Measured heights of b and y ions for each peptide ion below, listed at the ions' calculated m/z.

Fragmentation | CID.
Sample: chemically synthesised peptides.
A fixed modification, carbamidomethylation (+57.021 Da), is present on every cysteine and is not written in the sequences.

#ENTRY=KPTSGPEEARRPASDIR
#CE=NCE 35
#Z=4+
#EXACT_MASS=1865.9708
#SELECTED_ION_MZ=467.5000
m/z	Int.	assignment
164.105	0.01	b3(2+)
175.119	0.02	y1
202.119	0.01	y3(2+)
226.155	0.03	b2
245.635	0.01	y4(2+)
272.156	0.01	y7(3+)
284.658	0.01	b6(2+)
288.203	0.62	y2
324.190	0.01	y8(3+)
327.203	0.01	b3
329.680	0.01	y6(2+)
347.869	0.18	y9(3+)
349.179	0.01	b7(2+)
390.883	0.07	y10(3+)
403.230	0.01	y3
403.883	0.01	b11(3+)
407.730	0.01	y7(2+)
413.701	0.01	b8(2+)
433.897	0.01	y11(3+)
449.219	0.01	b9(2+)
459.913	0.01	b13(3+)
471.256	0.01	b5
485.255	0.02	y13(3+)
490.262	0.01	y4
514.266	0.04	y14(3+)
521.299	0.01	y9(2+)
527.266	0.76	b15(3+)
527.270	0.76	b10(2+)
547.948	0.15	y15(3+)
561.299	0.01	y5
568.309	0.01	b6
580.299	1.00	y16(3+)
585.821	0.01	y10(2+)
605.320	0.01	b11(2+)
658.352	0.01	y6
689.365	0.01	b13(2+)
697.352	0.02	b7
727.379	0.12	y13(2+)
770.895	0.01	y14(2+)
821.419	0.01	y15(2+)
826.394	0.04	b8

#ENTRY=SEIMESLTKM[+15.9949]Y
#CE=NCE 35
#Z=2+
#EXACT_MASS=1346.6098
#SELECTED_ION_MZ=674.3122
m/z	Int.	assignment
182.081	0.01	y1
217.082	0.06	b2
329.117	0.51	y2
330.166	0.18	b3
336.175	0.01	y5(2+)
444.213	0.01	y7(2+)
457.212	0.22	y3
461.206	0.05	b4
510.258	0.14	b9(2+)
558.259	0.27	y4
566.275	0.16	y9(2+)
583.775	1.00	b10(2+)
590.249	0.11	b5
677.281	0.01	b6
758.375	0.23	y6
790.365	0.14	b7
887.418	0.17	y7
891.413	0.27	b8
1018.458	0.16	y8
1019.508	0.64	b9
1131.542	0.07	y9
1166.543	0.21	b10

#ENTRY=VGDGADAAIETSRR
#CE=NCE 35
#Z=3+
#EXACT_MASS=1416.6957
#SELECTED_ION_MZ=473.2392
m/z	Int.	assignment
157.097	0.05	b2
166.114	0.01	y2(2+)
175.119	0.01	y1
260.154	0.01	y4(2+)
272.124	0.05	b3
324.675	0.01	y5(2+)
329.146	0.02	b4
331.220	0.01	y2
381.217	0.01	y6(2+)
400.183	0.03	b5
416.735	0.02	y7(2+)
418.252	0.01	y3
452.254	0.04	y8(2+)
509.767	0.07	y9(2+)
515.210	0.02	b6
519.300	0.01	y4
545.286	0.11	y10(2+)
573.797	0.22	y11(2+)
586.247	0.01	b7
622.299	0.04	b13(2+)
648.342	0.01	y5
657.284	0.01	b8
659.821	1.00	y13(2+)
761.426	0.01	y6
770.368	0.01	b9
832.464	0.01	y7
899.411	0.01	b10
903.501	0.01	y8
1000.458	0.01	b11
1087.490	0.01	b12
1089.565	0.01	y10

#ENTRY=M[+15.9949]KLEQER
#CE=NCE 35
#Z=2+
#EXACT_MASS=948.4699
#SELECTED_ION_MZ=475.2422
m/z	Int.	assignment
175.119	0.13	y1
276.138	0.23	b2
304.162	0.10	y2
337.677	0.08	y5(2+)
388.186	0.04	b6(2+)
389.222	0.28	b3
401.725	0.03	y6(2+)
432.220	0.39	y3
518.264	0.17	b4
561.263	0.67	y4
646.323	0.06	b5
674.347	1.00	y5
775.365	0.07	b6
802.442	0.06	y6

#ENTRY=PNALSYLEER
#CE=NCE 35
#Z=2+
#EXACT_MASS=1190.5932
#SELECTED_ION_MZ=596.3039
m/z	Int.	assignment
175.119	0.01	y1
212.103	0.19	b2
283.140	0.32	b3
304.162	0.13	y2
355.179	0.01	y5(2+)
396.224	0.16	b4
398.695	0.01	y6(2+)
433.204	0.12	y3
455.237	0.02	y7(2+)
483.256	0.06	b5
546.288	0.16	y4
646.320	0.03	b6
709.352	0.31	y5
759.404	0.03	b7
796.384	1.00	y6
888.446	0.06	b8
909.468	0.37	y7
980.505	0.41	y8
1017.489	0.02	b9
1094.548	0.12	y9

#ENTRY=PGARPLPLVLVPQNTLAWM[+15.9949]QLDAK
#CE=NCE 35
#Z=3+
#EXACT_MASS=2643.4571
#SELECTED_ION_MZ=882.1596
m/z	Int.	assignment
287.663	0.01	y5(2+)
296.682	0.01	b6(2+)
333.177	0.05	y3
345.208	0.05	b7(2+)
361.181	0.04	y6(2+)
382.220	0.04	b4
401.750	0.05	b8(2+)
446.261	0.04	y4
451.285	0.31	b9(2+)
454.221	0.02	y7(2+)
479.272	0.03	b5
507.827	0.70	b10(2+)
546.281	0.05	y9(2+)
557.361	0.35	b11(2+)
574.320	0.12	y5
592.357	0.08	b6
669.916	0.06	b13(2+)
689.409	0.06	b7
721.355	0.12	y6
726.938	0.12	b14(2+)
766.382	1.00	y13(2+)
777.462	0.21	b15(2+)
802.493	0.19	b8
815.917	0.16	y14(2+)
834.004	0.39	b16(2+)
869.522	0.39	b17(2+)
872.459	0.32	y15(2+)
901.562	0.25	b9
907.434	0.27	y7
921.993	0.02	y16(2+)
962.562	0.15	b18(2+)
978.471	0.30	y8
978.535	0.30	y17(2+)
1014.646	0.26	b10
1027.061	0.03	y18(2+)
1036.080	0.13	b19(2+)
1083.603	0.05	y19(2+)
1091.555	0.16	y9
1100.109	0.17	b20(2+)
1113.714	0.92	b11
1132.130	0.03	y20(2+)
1156.651	0.34	b21(2+)
1192.603	0.11	y10
1210.767	0.04	b12
1214.164	0.28	b22(2+)
1245.699	0.03	y22(2+)
1249.683	0.12	b23(2+)
1306.646	0.05	y11
1338.826	0.02	b13
1434.705	0.03	y12
1452.869	0.01	b14
1531.757	0.60	y13
1553.916	0.01	b15
1630.826	0.01	y14
1743.910	0.01	y15
1842.978	0.01	y16

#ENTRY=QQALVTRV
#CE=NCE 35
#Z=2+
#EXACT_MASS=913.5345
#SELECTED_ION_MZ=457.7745
m/z	Int.	assignment
257.124	0.06	b2
274.187	0.10	y2
294.197	0.01	y5(2+)
328.162	0.02	b3
329.716	0.03	y6(2+)
375.235	0.87	y3
393.745	0.01	y7(2+)
399.235	0.07	b7(2+)
441.246	0.04	b4
474.303	1.00	y4
540.314	0.01	b5
587.388	0.13	y5
641.362	0.01	b6
658.425	0.20	y6
786.483	0.01	y7
797.463	0.01	b7